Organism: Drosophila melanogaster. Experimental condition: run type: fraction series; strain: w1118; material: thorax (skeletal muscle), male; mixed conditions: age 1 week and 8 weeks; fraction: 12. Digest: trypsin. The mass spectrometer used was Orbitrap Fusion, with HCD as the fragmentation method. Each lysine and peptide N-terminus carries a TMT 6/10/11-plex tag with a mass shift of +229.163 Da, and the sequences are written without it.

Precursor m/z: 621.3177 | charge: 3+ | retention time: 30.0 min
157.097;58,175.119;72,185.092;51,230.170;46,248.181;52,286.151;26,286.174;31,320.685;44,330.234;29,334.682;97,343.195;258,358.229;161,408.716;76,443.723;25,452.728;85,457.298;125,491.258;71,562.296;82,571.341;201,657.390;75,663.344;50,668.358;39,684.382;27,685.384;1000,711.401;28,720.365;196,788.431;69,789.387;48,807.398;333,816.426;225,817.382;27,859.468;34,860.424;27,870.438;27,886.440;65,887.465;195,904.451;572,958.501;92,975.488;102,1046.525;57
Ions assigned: y1 +R at 175.119, y4 +STQ at 491.258, y5 +A at 562.296, y6 +T at 663.344, y7 +G at 720.365, y8 +S at 807.398, y9 +P at 904.451, y9^2+ at 452.728, y10 +A at 975.488, y11 +A at 1046.525, b1 +Q at 358.229, b2 +V at 457.298, b3 +N at 571.341, b4 +N at 685.384, b5 +M at 816.426, b6 +A at 887.465, b7 +A at 958.501, y2-17 at 286.151, y8-18 at 789.387, y9-18 at 886.440, y9-18^2+ at 443.723, b4-17 at 668.358, b6-17 at 870.438, a1 at 330.234, a4 at 657.390, a5 at 788.431, a6 at 859.468, internal-PS-28 at 157.097, internal-PS at 185.092, intact tag at 230.170
Candidate: QVNNMAAPSGTASTQR
Estimated probability: 99%
Other possibilities: none close
Mods: only the fixed ones | Error: -0.1 ppm | Matched intensity: 86% | Backbone bonds with an ion: 13 of 15 | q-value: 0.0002 | Observed mass: 1860.931 Da | Residues the ladder does not order: S13-Q15